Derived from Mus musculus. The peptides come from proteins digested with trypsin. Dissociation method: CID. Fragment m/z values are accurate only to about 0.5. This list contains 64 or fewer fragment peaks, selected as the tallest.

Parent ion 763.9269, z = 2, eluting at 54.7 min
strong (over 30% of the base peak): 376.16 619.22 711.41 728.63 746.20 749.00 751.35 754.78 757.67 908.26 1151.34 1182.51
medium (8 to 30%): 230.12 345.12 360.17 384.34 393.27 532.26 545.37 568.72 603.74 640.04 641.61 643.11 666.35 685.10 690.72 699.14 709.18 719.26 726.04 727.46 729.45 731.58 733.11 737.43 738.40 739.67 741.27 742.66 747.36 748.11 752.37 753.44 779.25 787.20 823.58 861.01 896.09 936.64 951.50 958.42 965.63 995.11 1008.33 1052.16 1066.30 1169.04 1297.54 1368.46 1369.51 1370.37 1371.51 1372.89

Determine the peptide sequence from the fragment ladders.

A neutral mass of 1525.839 Da follows from the precursor at m/z 763.9269 with charge 2+.

The y ions, taken from the C-terminus, build up from water plus a proton (19.018):
y1 376.16: +357.14 = K(+229.16)
y? 532.26: +156.10 = a gap that may be R, or G + V (this step gives no order)
y? 619.22: +86.96 = S
y? 1008.33: +389.11 = an unassigned stretch
y? 1182.51: +174.18 = possibly S + S
Whole peptide (MH+) minus the last y ion: 344.34 = D with the terminal +229.16

Stepping through the b ions from the N-terminus, beginning from a proton (1.007):
b1 345.12: +344.11 = D with the terminal +229.16
b? 779.25: +434.13 = an unassigned stretch
b? 908.26: +129.01 = E
b? 1151.34: +243.08 = a gap that may be D + Q, or E + N, or G + W, or R + S (this step gives no order)
Last b -> MH+ - H2O (whole peptide): 357.50 = K(+229.16)

Given the precursor mass, the b ion at 779.25 and the y ion at 1008.33 break bonds that are 259.73 apart: a gap that may be E + M, or F + L/I, or L/I + M(+15.99), or P + Y (this step gives no order)

Combined: (+229.16)-D<174.18><259.73>ES<156.10>K(+229.16). These steps give only the mass of each gap.

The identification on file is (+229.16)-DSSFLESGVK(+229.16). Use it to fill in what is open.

- SS: calculated 174.064, observed 174.18
- FL: calculated 260.152, observed 259.73
- GV: calculated 156.090, observed 156.10
Total: 1525.839 Da calculated, 1525.839 Da from the precursor.

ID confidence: almost certain
Ions assigned: y1 (376.16), y3 (532.26), y4 (619.22), y7 (1008.33), y9 (1182.51), b1 (345.12), b5 (779.25), b6 (908.26), b9 (1151.34), p-H2O^2 (754.78)